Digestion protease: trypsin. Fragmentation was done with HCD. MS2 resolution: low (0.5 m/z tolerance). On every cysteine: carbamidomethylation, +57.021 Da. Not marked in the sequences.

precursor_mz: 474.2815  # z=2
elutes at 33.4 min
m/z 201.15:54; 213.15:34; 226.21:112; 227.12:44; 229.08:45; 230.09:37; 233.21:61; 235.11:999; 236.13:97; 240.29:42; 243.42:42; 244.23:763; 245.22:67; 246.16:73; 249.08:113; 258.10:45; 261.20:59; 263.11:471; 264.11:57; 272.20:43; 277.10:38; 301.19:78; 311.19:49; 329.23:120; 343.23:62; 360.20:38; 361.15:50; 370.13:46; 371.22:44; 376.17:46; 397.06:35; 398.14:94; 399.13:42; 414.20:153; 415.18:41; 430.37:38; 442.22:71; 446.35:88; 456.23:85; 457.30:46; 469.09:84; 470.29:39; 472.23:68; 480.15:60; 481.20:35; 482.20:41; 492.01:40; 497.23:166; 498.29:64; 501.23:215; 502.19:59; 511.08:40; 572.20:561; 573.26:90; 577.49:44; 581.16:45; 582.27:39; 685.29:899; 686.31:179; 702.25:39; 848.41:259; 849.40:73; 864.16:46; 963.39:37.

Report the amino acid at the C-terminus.
It is lysine (K).

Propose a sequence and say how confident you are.
VYIASGLPK [99%]

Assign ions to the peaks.
235.11 (a2); 685.29 (y7); 244.23 (y2); 572.20 (y6); 263.11 (b2); 848.41 (y8); 501.23 (y5); 414.20 (y4); 849.40 (y8 isotope); 502.19 (y5 isotope); 376.17 (b3); 415.18 (y4 isotope)